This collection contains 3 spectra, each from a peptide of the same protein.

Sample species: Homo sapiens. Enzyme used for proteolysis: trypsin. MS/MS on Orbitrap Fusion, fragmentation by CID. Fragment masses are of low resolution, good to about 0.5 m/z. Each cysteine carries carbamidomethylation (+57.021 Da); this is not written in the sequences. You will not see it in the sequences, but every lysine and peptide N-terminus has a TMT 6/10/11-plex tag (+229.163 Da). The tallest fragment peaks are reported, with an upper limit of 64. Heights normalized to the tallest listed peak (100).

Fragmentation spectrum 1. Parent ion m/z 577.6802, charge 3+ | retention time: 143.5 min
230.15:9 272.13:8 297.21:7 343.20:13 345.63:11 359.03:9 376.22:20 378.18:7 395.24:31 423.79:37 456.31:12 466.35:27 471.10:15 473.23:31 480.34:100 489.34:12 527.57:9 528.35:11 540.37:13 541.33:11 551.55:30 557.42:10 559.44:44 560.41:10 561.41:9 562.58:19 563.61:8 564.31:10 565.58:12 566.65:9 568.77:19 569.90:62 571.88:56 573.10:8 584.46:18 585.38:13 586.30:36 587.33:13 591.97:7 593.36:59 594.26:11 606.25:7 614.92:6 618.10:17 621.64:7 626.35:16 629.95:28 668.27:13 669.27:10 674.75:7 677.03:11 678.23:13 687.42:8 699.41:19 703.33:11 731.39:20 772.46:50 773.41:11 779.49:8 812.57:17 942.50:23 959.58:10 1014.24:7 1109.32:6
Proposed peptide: LHLPVGLWINSPR (99%)
Fragment assignments:
272.13: y2
297.21: b3^2+
343.20: b1
345.63: b4^2+
395.24: b5^2+
423.79: b6^2+
473.23: y4
480.34: b2 or b7^2+
564.31: b8-H2O^2+
569.90: y10^2+
571.88: p-H2O^3+
586.30: y5
587.33: y5 isotope
593.36: b3
594.26: b3 isotope
626.35: y11^2+
629.95: b9^2+
772.46: y6
773.41: y6 isotope
942.50: y8
959.58: b7

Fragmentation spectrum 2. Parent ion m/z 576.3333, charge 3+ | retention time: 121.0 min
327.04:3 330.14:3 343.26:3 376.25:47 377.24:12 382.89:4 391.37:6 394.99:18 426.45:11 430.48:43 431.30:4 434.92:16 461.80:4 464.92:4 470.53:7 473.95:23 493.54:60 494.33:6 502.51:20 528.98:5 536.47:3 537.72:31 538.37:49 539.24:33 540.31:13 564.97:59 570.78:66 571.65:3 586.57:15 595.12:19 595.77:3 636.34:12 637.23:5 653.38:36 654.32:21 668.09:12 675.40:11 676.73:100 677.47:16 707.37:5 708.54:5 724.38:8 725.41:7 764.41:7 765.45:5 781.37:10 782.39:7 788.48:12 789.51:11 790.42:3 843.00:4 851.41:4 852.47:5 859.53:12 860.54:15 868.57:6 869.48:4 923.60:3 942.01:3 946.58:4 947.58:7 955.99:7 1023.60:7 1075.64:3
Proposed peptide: IFGAGLASGANYK (99%)
Fragment assignments:
343.26: b1
376.25: y1
377.24: y1 isotope
394.99: b6^2+
430.48: b7^2+
434.92: y6^2+
473.95: b8^2+
493.54: b9-H2O^2+
502.51: b9^2+
537.72: b10^2+
595.12: b11^2+
636.34: y3-NH3
637.23: y3-NH3 isotope
653.38: y3
675.40: b5
676.73: b12^2+
707.37: y4-NH3
724.38: y4
764.41: y5-NH3
781.37: y5
788.48: b6
851.41: y6-NH3
859.53: b7
868.57: y6
946.58: b8

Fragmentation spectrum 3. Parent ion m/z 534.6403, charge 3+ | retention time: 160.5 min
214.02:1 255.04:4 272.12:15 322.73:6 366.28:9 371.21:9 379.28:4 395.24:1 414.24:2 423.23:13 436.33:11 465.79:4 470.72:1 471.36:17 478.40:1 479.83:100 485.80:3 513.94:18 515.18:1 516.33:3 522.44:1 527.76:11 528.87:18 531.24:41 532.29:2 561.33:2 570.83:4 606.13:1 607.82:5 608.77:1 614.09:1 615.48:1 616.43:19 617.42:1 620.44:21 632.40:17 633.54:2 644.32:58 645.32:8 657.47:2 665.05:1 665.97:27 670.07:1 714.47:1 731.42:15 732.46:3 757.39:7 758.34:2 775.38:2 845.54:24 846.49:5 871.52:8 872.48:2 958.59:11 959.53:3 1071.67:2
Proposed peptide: LSMAVNLLCVPR (99%)
Fragment assignments:
255.04: y2-NH3
272.12: y2
322.73: y5^2+
366.28: b5^2+
371.21: y3
379.28: y6^2+
423.23: b6^2+
436.33: y7^2+
479.83: b7^2+
485.80: y8^2+
527.76: b8-H2O^2+ or b8-NH3^2+
528.87: p-H2O^3+
531.24: y4
532.29: y4 isotope
561.33: b3
616.43: b9^2+
632.40: b4
633.54: b4 isotope
644.32: y5
645.32: y5 isotope
665.97: b10^2+
731.42: b5
732.46: b5 isotope
757.39: y6
758.34: y6 isotope
845.54: b6
846.49: b6 isotope
871.52: y7
872.48: y7 isotope
958.59: b7
959.53: b7 isotope
1071.67: b8

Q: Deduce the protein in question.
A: Ras-interacting protein 1 (RASIP1, Q5U651).

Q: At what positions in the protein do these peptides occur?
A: LHLPVGLWINSPR (17-29), IFGAGLASGANYK (150-162), LSMAVNLLCVPR (832-843).

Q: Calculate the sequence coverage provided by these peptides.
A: Covered: 38 of 963 residues = 4%.